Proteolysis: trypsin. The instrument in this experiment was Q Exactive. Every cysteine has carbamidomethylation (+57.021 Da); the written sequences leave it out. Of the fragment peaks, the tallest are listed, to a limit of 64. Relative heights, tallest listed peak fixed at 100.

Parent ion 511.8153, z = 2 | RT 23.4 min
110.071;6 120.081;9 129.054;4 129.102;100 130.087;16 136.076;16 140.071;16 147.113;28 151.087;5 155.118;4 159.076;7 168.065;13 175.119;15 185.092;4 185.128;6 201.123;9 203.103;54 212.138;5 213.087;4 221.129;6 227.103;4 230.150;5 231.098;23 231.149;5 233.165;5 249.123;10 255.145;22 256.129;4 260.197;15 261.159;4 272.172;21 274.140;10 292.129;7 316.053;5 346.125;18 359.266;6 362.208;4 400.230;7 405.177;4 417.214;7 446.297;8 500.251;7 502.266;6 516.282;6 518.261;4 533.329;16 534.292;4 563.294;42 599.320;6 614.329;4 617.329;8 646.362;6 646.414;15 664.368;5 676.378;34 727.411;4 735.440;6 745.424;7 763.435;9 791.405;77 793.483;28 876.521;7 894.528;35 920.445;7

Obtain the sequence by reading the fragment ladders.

Taking the precursor at m/z 511.8153 with its charge of 2+, we get a neutral mass of 1021.616 Da.

Here is the y series, read from the C-terminus and starting from water plus a proton (19.018):
y1 147.113: +128.095 = K
y2 260.197: +113.084 = L/I
y3 359.266: +99.069 = V
y4 446.297: +87.031 = S
y5 533.329: +87.032 = S
y6 646.414: +113.085 = L/I
y7 793.483: +147.069 = F
y8 894.528: +101.045 = T
MH+ exceeds the last y ion by 128.10, corresponding to K

Start at 1.007 (a proton) and follow the b series from the N-terminus:
b2 230.150: +229.143 = a mass that would fit K + T
b ion 664.368: +434.218 = an unread stretch
b ion 763.435: +99.067 = V
b ion 876.521: +113.086 = L/I
MH+ minus water minus the last b ion: 128.09 = K

Spectrum assigned to KTFISSVIK (calc. 1021.617 Da). The ladders do not distinguish L from I.

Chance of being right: 0.99
Identified fragments:
immonium F 120.081
y1-H2O 129.102
y1-NH3 130.087
y1 147.113
b2-H2O 212.138
b2 230.150
int(SSV-H2O) 256.129
y2 260.197
int(SSV) 274.140
y3 359.266
int(TFI) 362.208
y4 446.297
y5 533.329
b6-H2O 646.362
y6 646.414
b6 664.368
a7 735.440
b7-H2O 745.424
b7 763.435
y7 793.483
b8 876.521
y8 894.528